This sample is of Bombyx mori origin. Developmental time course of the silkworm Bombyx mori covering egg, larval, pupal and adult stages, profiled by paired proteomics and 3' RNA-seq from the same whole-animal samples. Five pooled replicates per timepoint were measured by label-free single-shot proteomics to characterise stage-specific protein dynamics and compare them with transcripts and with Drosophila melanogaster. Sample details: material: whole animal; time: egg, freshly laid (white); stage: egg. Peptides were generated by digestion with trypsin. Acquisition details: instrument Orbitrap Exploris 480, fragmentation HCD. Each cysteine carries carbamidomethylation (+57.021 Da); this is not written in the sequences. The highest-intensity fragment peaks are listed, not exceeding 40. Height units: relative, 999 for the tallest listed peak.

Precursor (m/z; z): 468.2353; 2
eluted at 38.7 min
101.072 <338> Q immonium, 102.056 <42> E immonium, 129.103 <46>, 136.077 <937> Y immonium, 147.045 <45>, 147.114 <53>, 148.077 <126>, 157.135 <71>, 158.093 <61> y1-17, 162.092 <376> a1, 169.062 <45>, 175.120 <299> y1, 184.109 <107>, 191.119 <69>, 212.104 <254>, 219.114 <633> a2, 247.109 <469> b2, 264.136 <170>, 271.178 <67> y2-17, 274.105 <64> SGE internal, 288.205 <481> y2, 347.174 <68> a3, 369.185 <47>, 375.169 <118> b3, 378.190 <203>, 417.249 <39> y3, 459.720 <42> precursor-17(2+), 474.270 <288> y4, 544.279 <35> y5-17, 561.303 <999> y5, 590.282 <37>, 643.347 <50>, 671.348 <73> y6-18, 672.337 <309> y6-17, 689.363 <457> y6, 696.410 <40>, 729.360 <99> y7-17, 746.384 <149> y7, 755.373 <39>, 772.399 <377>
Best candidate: [Delta:H(2)C(2)]-YGQSGEIR, more likely than not